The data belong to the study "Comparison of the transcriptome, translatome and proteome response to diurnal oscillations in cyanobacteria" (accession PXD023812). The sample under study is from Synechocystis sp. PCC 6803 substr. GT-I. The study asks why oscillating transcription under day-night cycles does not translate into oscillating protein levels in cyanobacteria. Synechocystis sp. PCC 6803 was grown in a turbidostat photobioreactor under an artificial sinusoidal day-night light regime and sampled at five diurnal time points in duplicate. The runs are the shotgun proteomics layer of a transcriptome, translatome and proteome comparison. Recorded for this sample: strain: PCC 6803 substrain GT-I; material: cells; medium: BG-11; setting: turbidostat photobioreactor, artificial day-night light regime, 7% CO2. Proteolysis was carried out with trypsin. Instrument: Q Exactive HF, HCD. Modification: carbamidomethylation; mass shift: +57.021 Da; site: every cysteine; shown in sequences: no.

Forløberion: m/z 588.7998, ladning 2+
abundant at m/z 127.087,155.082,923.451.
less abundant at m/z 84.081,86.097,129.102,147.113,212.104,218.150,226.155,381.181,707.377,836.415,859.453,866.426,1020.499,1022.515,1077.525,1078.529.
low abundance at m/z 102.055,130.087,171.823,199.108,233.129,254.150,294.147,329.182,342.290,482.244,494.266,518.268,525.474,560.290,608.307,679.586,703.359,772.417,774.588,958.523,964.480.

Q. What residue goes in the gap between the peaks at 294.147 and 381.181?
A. Observed 87.034, residue mass 87.032, matched to serine (S).

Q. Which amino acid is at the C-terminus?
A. Residue: lysine (K).

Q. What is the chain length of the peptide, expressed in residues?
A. Its length is 11 residues.

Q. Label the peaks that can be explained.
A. 155.082 -> b(2), 127.087 -> a(2), 923.451 -> y(8), 859.453 -> y(8)-CH4SO, 86.097 -> imm L/I, 147.113 -> y(1), 129.102 -> y(1)-H2O, 381.181 -> y(3), 226.155 -> a(3), 1022.515 -> y(9), 707.377 -> y(6), 866.426 -> b(9)-NH3, 84.081 -> imm K-NH3, 836.415 -> y(7), 958.523 -> y(9)-CH4SO, 254.150 -> b(3), 772.417 -> y(7)-CH4SO, 560.290 -> y(10)²⁺, 294.147 -> y(2), 608.307 -> y(5), 130.087 -> y(1)-NH3, 494.266 -> y(4), 102.055 -> imm E

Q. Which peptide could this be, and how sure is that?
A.
* GPVSEVNLSM(+15.99)K (99%)